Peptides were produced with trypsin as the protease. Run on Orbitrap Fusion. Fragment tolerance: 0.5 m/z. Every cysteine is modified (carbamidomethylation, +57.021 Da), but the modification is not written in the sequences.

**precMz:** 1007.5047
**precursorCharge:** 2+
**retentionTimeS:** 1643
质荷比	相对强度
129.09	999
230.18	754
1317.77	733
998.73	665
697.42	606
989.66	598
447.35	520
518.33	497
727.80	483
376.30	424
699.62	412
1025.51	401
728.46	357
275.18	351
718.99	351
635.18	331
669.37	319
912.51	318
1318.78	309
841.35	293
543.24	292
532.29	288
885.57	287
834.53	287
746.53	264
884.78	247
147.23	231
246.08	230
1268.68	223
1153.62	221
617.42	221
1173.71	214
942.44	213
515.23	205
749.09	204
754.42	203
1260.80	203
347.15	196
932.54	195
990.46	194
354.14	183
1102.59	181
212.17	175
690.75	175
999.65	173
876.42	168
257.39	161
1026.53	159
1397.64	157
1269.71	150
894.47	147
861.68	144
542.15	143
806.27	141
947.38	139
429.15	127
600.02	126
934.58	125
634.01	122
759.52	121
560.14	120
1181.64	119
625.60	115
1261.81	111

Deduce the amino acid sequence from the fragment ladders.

The 2+ precursor ion, m/z 1007.5047, has neutral mass 2012.995 Da.

In the y series, reading runs from the C-terminus and begins at water plus a proton (19.018):
y1 147.23: +128.21 = K/Q
y2 275.18: +127.95 = K/Q
y3 376.30: +101.12 = T
y4 447.35: +71.05 = A
y5 518.33: +70.98 = A
y6 617.42: +99.09 = V
y7 746.53: +129.11 = E
y8 861.68: +115.15 = D
y9 932.54: +70.86 = A
y10 989.66: +57.12 = G
y11 1102.59: +112.93 = L/I
y12 1173.71: +71.12 = A
y13 1260.80: +87.09 = S
y14 1317.77: +56.97 = G
What is left from the last y ion to MH+: 696.23 = residues left unassigned

From a start of one proton (1.007), the b ions read from the N-terminal end:
b2 246.08: +245.07 = a gap (could be M + N, in either order)
b3 347.15: +101.07 = T
b? 560.14: +212.99 = a gap (could be G + R, or N + V, in either order)
b? 697.42: +137.28 = H
b? 754.42: +57.00 = G
b? 841.35: +86.93 = S
b? 912.51: +71.16 = A
b? 1025.51: +113.00 = L/I
b? 1153.62: +128.11 = a gap (could be K/Q, or A + G, in either order)
b? 1268.68: +115.06 = D
b? 1397.64: +128.96 = E

Putting the steps together: <gap 245.07>T<gap 212.99>HGSALGADEVAAT(K/Q)(K/Q). This is not a full sequence. L is written for L/I.

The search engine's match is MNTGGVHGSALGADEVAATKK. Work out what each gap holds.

245.07 Da is MN, whose residues add up to 245.083.
212.99 Da is GGV, whose residues add up to 213.111.
Whole peptide: calculated 2012.995 Da, measured 2012.995.

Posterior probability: 99%
Ion assignments:
147.23	y(1)
275.18	y(2)
376.30	y(3)
447.35	y(4)
518.33	y(5)
617.42	y(6)
746.53	y(7)
861.68	y(8)
932.54	y(9)
989.66	y(10)
1102.59	y(11)
1173.71	y(12)
1260.80	y(13)
1317.77	y(14)
727.80	y(15)^2
806.27	y(17)^2
834.53	y(18)^2
246.08	b(2)
347.15	b(3)
560.14	b(6)
697.42	b(7)
754.42	b(8)
841.35	b(9)
912.51	b(10)
1025.51	b(11)
1153.62	b(13)
1268.68	b(14)
635.18	b(14)^2
1397.64	b(15)
699.62	b(15)^2
749.09	b(16)^2
934.58	b(20)^2
129.09	y(1)-H2O
257.39	y(2)-H2O
543.24	b(6)-NH3
894.47	b(10)-H2O
532.29	a(6)
669.37	a(7)
542.15	b(6)-H2O or b(12)^2
998.73	precursor-H2O^2
990.46	y(10) M+1
1026.53	b(11) M+1
1261.81	y(13) M+1
1269.71	b(14) M+1
1318.78	y(14) M+1